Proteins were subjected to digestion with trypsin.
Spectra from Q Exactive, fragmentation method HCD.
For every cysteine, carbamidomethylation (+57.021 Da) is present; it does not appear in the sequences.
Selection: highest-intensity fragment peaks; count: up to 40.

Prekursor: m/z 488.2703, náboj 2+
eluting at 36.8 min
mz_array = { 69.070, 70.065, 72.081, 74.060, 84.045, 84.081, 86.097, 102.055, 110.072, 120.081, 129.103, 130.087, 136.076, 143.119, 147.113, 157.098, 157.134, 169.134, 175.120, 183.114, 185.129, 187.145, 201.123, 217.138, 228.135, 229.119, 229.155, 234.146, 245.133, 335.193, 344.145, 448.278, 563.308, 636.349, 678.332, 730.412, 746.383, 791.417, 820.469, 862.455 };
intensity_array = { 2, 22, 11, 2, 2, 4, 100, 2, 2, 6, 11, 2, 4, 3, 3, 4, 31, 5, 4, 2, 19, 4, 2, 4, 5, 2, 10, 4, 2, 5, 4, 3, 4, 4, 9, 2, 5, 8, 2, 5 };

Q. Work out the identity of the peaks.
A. 147.113 -> y1 +K; 234.146 -> y2 +S; 335.193 -> y3 +T; 448.278 -> y4 +L; 563.308 -> y5 +D; 678.332 -> y6 +D; 791.417 -> y7 +I; 862.455 -> y8 +A; 185.129 -> b2 +LA; 129.103 -> y1-H2O; 130.087 -> y1-NH3; 157.134 -> a2; 201.123 -> ID-CO internal; 229.119 -> ID internal; 344.145 -> IDD internal; 74.060 -> immonium T; 84.081 -> immonium K-NH3; 86.097 -> immonium L/I

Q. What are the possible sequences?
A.
1. LAIDDLTSK (99%)

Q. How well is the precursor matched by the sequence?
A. From the calculated m/z, 488.2715, an error of -2.4 ppm follows.

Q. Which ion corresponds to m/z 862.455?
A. The peak at m/z 862.455 comes from y8, that is, the last 8 residues (AIDDLTSK), charge 1+.